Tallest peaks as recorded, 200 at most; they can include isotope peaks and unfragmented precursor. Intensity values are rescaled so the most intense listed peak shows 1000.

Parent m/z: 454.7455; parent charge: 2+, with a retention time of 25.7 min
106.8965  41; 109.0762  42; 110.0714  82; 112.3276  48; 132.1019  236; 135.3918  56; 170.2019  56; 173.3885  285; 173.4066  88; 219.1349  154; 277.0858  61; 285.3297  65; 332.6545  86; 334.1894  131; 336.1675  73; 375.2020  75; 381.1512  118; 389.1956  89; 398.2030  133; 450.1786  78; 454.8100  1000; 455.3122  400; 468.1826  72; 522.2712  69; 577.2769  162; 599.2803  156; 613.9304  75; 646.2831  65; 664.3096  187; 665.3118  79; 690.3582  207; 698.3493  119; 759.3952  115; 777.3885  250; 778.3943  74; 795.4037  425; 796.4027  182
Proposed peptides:
1) LPVHAGDSL: high
Modified residues: none; Chemical formula: C40H65N11O13; Theoretical neutral mass: 907.4763 Da; Explained intensity: 45%; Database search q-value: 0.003; Protein's organism: Ferrimicrobium acidiphilum; Measured neutral mass: 907.476 Da
Peak identities: 110.0714 imm(H), 132.1019 y1+, 219.1349 y2+, 334.1894 internal-PVH, 381.1512 internal-HAGD, 389.1956 b8++, 398.2030 y8++, 577.2769 internal-PVHAGD, 599.2803 y6+, 690.3582 b7+, 698.3493 y7+, 777.3885 b8+, 778.3943 b8+ isotope, 795.4037 y8+, 796.4027 y8+ isotope

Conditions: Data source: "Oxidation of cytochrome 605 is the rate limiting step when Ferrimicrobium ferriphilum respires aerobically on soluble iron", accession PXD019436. The sample derives from Ferrimicrobium acidiphilum DSM 19497. Conditions of this sample: run type: fraction series; strain: DSM 19497; material: cells; fraction: basic reverse phase fraction 05. Proteins were subjected to digestion with trypsin. Run on Orbitrap Fusion, fragmented with HCD.